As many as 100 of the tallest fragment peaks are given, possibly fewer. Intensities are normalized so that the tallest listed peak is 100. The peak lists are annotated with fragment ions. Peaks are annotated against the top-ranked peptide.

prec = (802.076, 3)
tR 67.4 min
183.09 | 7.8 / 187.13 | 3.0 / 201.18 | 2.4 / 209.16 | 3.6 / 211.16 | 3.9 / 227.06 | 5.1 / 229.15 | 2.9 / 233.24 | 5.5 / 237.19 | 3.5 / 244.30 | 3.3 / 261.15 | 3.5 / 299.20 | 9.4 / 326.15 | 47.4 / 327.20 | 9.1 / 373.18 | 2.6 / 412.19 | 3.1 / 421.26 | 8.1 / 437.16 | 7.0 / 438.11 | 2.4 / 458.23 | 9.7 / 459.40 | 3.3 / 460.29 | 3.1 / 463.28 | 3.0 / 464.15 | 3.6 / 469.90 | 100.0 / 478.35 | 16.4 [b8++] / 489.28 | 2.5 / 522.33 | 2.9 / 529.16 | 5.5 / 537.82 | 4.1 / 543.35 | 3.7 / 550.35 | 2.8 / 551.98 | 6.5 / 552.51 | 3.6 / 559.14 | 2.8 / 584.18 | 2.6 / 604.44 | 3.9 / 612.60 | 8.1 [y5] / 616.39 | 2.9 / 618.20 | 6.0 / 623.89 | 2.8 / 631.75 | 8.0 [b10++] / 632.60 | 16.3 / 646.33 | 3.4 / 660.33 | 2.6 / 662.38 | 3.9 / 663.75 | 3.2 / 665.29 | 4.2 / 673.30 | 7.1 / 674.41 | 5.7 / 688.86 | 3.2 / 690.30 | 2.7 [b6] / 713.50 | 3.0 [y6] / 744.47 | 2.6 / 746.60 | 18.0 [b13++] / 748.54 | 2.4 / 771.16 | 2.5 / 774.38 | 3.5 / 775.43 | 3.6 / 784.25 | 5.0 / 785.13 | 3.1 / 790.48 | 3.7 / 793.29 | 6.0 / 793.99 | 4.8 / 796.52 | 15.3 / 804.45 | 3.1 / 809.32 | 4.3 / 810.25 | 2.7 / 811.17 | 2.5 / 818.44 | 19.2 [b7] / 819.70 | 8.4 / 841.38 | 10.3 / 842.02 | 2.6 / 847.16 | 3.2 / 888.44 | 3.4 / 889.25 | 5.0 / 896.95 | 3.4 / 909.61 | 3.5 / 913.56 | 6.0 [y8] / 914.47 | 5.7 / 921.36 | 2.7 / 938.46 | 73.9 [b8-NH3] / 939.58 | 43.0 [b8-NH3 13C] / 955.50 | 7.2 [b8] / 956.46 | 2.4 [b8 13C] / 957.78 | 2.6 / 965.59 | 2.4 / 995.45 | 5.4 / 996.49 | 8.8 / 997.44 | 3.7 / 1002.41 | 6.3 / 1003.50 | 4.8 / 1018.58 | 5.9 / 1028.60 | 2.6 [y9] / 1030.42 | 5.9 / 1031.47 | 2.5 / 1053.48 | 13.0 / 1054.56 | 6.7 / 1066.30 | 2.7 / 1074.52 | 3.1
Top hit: RFSVSLQHFC[Carbamidomethyl]GGDLSTPIQVR, 0.99
Mods: carbamidomethylation on C10
Formula: C105H166N32O31S
Calculated mass: 2403.2117 Da
Share of listed intensity explained: 28%
Cleavages seen: 8 of 20
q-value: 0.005
Taxon: Mus musculus
Observed mass: 2403.206 Da
Residues the ladder does not order: R1-L6, F9-C10, L14-S15, P17-R21

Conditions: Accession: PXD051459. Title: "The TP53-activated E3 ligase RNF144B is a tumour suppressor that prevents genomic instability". Organism(s): Mus musculus. The study asks which proteins the TP53 target E3 ubiquitin ligase RNF144B controls during suppression of transformation. Oncogene-expressing (E1A and HRas G12V) mouse embryonic fibroblasts carrying a control shRNA against Renilla luciferase or an shRNA against Rnf144b were compared by label-free steady-state proteomics in three biological replicates each. Sample conditions: material: oncogene-expressing (E1A, HRas G12V) mouse embryonic fibroblasts; genotype: Rnf144b knockdown (shRNA); medium: DMEM with 10% FBS. Cleavage enzyme: trypsin. MS instrument: Orbitrap Eclipse | fragmentation: HCD. Fragment tolerance: 0.5 m/z.